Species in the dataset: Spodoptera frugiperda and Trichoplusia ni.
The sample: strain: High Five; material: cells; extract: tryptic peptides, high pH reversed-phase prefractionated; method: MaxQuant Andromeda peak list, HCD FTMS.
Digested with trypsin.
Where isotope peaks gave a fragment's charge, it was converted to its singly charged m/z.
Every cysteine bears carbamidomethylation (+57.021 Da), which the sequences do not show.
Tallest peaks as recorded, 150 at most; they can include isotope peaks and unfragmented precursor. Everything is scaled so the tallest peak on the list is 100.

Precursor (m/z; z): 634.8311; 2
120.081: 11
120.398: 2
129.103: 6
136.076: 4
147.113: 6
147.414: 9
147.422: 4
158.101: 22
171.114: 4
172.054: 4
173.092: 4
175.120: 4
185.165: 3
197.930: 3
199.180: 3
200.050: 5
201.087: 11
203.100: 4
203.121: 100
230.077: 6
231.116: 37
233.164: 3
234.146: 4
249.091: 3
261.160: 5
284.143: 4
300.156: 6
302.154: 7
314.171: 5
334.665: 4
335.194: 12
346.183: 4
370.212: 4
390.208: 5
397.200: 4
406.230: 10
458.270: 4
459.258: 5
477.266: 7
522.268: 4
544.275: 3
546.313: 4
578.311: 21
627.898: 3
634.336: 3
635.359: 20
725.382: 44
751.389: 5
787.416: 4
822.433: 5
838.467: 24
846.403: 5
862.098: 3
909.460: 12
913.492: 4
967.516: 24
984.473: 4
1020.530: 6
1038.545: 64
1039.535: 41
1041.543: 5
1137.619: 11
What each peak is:
- 147.113: y1 +K
- 234.146: y2 +S
- 335.194: y3 +T
- 406.230: y4 +A
- 477.266: y5 +A
- 578.311: y6 +T
- 725.382: y7 +F
- 838.467: y8 +L
- 967.516: y9 +E
- 1038.545: y10 +A
- 1137.619: y11 +V
- 231.116: b2 +MV
- 302.154: b3 +A
- 544.275: b5 +EL
- 129.103: y1-H2O
- 459.258: y5-H2O
- 1020.530: y10-H2O
- 284.143: b3-H2O
- 203.121: a2
- 171.114: int(VA)
- 173.092: int(TA)
- 201.087: int(AE)
- 233.164: int(LF-CO)
- 261.160: int(LF)
- 300.156: int(VAE)
- 314.171: int(AEL)
- 120.081: immonium F
First choice: MVAELFTAATSK
Match probability: 99%
Mods: none
Calculated monoisotopic mass: 1267.6482 Da
Bond coverage: 11 of 11